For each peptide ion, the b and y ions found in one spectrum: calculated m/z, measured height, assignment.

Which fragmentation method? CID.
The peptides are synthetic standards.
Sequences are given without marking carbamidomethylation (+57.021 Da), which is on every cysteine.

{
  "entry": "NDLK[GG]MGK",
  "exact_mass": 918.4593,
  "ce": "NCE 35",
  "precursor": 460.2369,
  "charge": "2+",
  "mass": [147.11, 204.13, 230.08, 293.15, 335.17, 343.16, 345.70, 358.67, 387.18, 403.22, 577.31, 585.30, 690.40, 716.34, 773.36, 805.42],
  "h": [0.06, 0.28, 0.40, 0.03, 0.84, 0.57, 0.11, 0.03, 0.03, 0.58, 1.00, 0.31, 0.88, 0.15, 0.07, 0.09],
  "label": ["y1", "y2", "b2", "b4(2+)", "y3", "b3", "y5(2+)", "b5(2+)", "b6(2+)", "y6(2+)", "y4", "b4", "y5", "b5", "b6", "y6"]
}

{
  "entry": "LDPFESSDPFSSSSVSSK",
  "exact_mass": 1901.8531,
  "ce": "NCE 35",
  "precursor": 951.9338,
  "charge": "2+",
  "mass": [321.18, 507.28, 594.31, 602.28, 681.34, 689.31, 768.37, 776.35, 837.88, 891.37, 895.39, 915.44, 1012.49, 1127.52, 1135.49, 1214.55, 1222.53, 1301.59, 1309.56, 1396.59, 1430.63, 1582.69],
  "h": [0.03, 0.02, 0.03, 0.06, 0.04, 0.04, 0.06, 0.03, 1.00, 0.14, 0.03, 0.02, 0.39, 0.10, 0.03, 0.08, 0.02, 0.17, 0.01, 0.01, 0.06, 0.04],
  "label": ["y3", "y5", "y6", "b5", "y7", "b6", "y8", "b7", "y16(2+)", "b8", "y17(2+)", "y9", "y10", "y11", "b10", "y12", "b11", "y13", "b12", "b13", "y14", "b15"]
}

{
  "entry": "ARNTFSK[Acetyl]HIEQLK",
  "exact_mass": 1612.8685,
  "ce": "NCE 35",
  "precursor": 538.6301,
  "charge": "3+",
  "mass": [228.15, 259.15, 260.20, 342.19, 384.22, 388.26, 424.22, 443.24, 469.28, 492.75, 512.79, 517.30, 549.30, 586.33, 590.30, 613.82, 630.38, 636.85, 677.34, 693.87, 734.39, 767.44, 847.44, 937.55, 984.50, 1024.58, 1097.59, 1226.63],
  "h": [0.03, 0.02, 0.09, 0.01, 0.49, 0.09, 0.03, 0.05, 0.15, 0.78, 0.23, 0.57, 0.20, 0.04, 0.16, 0.55, 0.84, 0.02, 1.00, 0.14, 0.89, 0.60, 0.66, 0.03, 0.07, 0.05, 0.01, 0.01],
  "label": ["b2", "y4(2+)", "y2", "b3", "y6(2+)", "y3", "b7(2+)", "b4", "y7(2+)", "b8(2+)", "y8(2+)", "y4", "b9(2+)", "y9(2+)", "b5", "b10(2+)", "y5", "y10(2+)", "b6", "y11(2+)", "b12(2+)", "y6", "b7", "y7", "b8", "y8", "b9", "b10"]
}

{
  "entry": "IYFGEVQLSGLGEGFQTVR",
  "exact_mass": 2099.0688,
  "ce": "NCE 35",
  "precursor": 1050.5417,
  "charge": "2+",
  "mass": [375.24, 503.29, 610.29, 650.36, 707.38, 709.36, 836.43, 837.41, 838.93, 893.45, 912.47, 950.50, 994.00, 1006.53, 1037.53, 1063.55, 1094.55, 1150.59, 1207.64, 1263.67, 1264.66, 1391.73, 1393.70, 1450.72, 1490.80, 1597.79, 1619.84, 1676.86, 1725.85, 1826.90, 1925.96],
  "h": [0.07, 0.12, 0.05, 0.08, 0.43, 0.14, 0.20, 0.27, 0.12, 1.00, 0.27, 0.32, 0.02, 0.19, 0.11, 0.59, 0.10, 0.82, 0.36, 0.39, 0.34, 0.40, 0.25, 0.04, 0.12, 0.07, 0.02, 0.03, 0.05, 0.01, 0.05],
  "label": ["y3", "y4", "b5", "y5", "y6", "b6", "y7", "b7", "y16(2+)", "y8", "y17(2+)", "b8", "y18(2+)", "y9", "b9", "y10", "b10", "y11", "b11", "y12", "b12", "y13", "b13", "b14", "y14", "b15", "y15", "y16", "b16", "b17", "b18"]
}

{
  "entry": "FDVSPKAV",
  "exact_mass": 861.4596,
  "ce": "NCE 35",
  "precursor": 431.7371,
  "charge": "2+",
  "mass": [189.12, 263.10, 300.69, 317.22, 337.68, 358.20, 362.17, 373.20, 414.27, 449.20, 501.30, 600.37, 674.35, 715.40, 745.39],
  "h": [0.04, 0.65, 0.05, 0.05, 0.06, 0.01, 0.25, 0.17, 0.49, 0.10, 0.68, 1.00, 0.06, 0.09, 0.21],
  "label": ["y2", "b2", "y6(2+)", "y3", "b6(2+)", "y7(2+)", "b3", "b7(2+)", "y4", "b4", "y5", "y6", "b6", "y7", "b7"]
}

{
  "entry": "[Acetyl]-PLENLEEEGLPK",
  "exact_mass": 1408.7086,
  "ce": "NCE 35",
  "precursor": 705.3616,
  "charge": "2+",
  "mass": [244.17, 253.15, 357.25, 382.20, 414.27, 496.24, 543.31, 579.29, 609.32, 672.36, 738.37, 801.40, 867.41, 914.48, 996.45, 1028.53, 1053.47, 1157.57, 1166.56, 1263.61, 1270.65],
  "h": [0.46, 0.06, 0.14, 0.10, 0.14, 0.08, 0.11, 0.02, 0.26, 0.15, 0.11, 0.28, 0.08, 0.09, 0.11, 0.18, 0.32, 0.07, 1.00, 0.01, 0.01],
  "label": ["y2", "b2", "y3", "b3", "y4", "b4", "y5", "y10(2+)", "b5", "y6", "b6", "y7", "b7", "y8", "b8", "y9", "b9", "y10", "b10", "b11", "y11"]
}

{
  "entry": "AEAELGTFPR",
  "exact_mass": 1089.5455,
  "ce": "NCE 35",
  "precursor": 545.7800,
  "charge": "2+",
  "mass": [175.12, 201.09, 272.12, 401.17, 419.24, 445.74, 510.26, 514.25, 520.29, 571.27, 577.31, 672.32, 690.39, 819.44, 890.47, 916.44],
  "h": [0.03, 0.31, 0.36, 0.23, 0.28, 0.21, 0.03, 0.55, 0.18, 0.10, 1.00, 0.18, 0.43, 0.36, 0.48, 0.02],
  "label": ["y1", "b2", "b3", "b4", "y3", "y8(2+)", "y9(2+)", "b5", "y4", "b6", "y5", "b7", "y6", "y7", "y8", "b9"]
}

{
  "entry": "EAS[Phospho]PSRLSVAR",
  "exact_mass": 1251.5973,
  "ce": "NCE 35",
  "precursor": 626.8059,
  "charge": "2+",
  "mass": [246.16, 345.22, 351.22, 394.74, 411.18, 432.26, 443.27, 504.23, 526.77, 539.75, 545.34, 552.17, 562.28, 701.44, 708.27, 821.36, 908.39, 1007.46, 1078.49, 1123.56],
  "h": [0.05, 0.04, 0.03, 0.02, 0.01, 0.14, 1.00, 0.03, 0.27, 0.03, 0.21, 0.04, 0.21, 0.03, 0.03, 0.02, 0.01, 0.02, 0.02, 0.04],
  "label": ["y2", "y3", "y6(2+)", "y7(2+)", "b7(2+)", "y4", "y8(2+)", "b9(2+)", "y9(2+)", "b10(2+)", "y5", "b5", "y10(2+)", "y6", "b6", "b7", "b8", "b9", "b10", "y10"]
}

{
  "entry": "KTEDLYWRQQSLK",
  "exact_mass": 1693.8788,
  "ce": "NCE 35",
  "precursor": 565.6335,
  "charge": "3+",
  "mass": [359.19, 473.27, 474.22, 475.29, 554.80, 611.34, 668.85, 718.35, 733.38, 774.89, 783.90],
  "h": [0.02, 0.03, 0.06, 0.02, 0.05, 0.27, 0.08, 0.02, 0.23, 0.18, 1.00],
  "label": ["b3", "y7(2+)", "b4", "y4", "y8(2+)", "y9(2+)", "y10(2+)", "b11(2+)", "y11(2+)", "b12(2+)", "y12(2+)"]
}